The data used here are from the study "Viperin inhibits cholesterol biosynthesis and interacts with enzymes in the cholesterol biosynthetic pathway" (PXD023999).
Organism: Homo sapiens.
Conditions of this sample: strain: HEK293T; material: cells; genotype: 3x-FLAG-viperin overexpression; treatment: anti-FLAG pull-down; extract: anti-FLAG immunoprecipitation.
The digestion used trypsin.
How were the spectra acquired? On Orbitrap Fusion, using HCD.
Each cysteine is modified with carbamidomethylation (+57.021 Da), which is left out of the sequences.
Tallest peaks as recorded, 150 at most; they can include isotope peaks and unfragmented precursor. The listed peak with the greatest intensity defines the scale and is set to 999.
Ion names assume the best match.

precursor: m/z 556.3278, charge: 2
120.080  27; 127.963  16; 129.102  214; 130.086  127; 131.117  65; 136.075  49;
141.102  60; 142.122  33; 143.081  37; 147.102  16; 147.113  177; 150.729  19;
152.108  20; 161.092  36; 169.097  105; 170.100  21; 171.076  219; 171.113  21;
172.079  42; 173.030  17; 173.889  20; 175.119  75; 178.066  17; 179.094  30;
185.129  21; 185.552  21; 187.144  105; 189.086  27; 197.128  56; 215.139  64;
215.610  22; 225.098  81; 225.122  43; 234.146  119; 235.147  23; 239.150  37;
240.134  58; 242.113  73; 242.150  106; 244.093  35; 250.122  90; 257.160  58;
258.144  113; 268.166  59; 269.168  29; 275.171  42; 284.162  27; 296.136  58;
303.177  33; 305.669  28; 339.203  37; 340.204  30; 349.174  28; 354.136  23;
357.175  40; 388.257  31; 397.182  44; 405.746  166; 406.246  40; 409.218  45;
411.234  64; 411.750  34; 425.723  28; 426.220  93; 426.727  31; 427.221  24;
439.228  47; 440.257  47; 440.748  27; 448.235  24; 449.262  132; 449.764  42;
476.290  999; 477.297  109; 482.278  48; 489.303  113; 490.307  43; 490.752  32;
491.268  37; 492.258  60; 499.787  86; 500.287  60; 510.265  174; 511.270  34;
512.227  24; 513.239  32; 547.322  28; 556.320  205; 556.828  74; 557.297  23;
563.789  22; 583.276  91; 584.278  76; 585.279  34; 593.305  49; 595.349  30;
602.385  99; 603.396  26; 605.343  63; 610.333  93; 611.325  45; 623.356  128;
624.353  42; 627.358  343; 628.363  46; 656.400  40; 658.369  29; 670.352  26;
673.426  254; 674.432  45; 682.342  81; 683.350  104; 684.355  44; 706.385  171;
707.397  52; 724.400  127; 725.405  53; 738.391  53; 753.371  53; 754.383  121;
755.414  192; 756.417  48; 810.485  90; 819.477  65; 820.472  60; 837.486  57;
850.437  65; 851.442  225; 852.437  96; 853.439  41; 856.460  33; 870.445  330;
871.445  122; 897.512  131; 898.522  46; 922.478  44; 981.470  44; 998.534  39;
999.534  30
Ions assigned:
ion	m/z
y1	147.113
y2	275.171
y3	388.257
y4	489.303
y5	602.385
y6	673.426
y7	810.485
y7^2+	405.746
y8	897.512
y8^2+	449.262
y9^2+	499.787
b2	215.139
b4	439.228
b5	510.265
b6	623.356
b7	724.400
b8	837.486
y1-H2O	129.102
y1-NH3	130.086
y2-H2O	257.160
y2-NH3	258.144
y6-NH3	656.400
y8-H2O^2+	440.257
y8-NH3^2+	440.748
y9-NH3^2+	491.268
b2-H2O	197.128
b3-H2O	284.162
b5-H2O	492.258
b6-H2O	605.343
b6-H2O^2+	303.177
b7-H2O	706.385
b8-H2O	819.477
a2	187.144
a4	411.234
prec-H2O^2+	547.322
internal-SHA	296.136
internal-TSHA	397.182
internal-SHAI	409.218
y7^2+ isotope	406.246
y8^2+ isotope	449.764
y4 isotope	490.307
y9^2+ isotope	500.287
b5 isotope	511.270
y6 isotope	674.432
b7 isotope	725.405
y8 isotope	898.522
Interpretation: LTSHAITLQK
Confidence: confident, 99%
Chemical formula: C49H86N14O15; Matched intensity: 36%; Bond coverage: 9 of 9; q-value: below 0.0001; Organism: Homo sapiens; Measured neutral mass: 1110.641 Da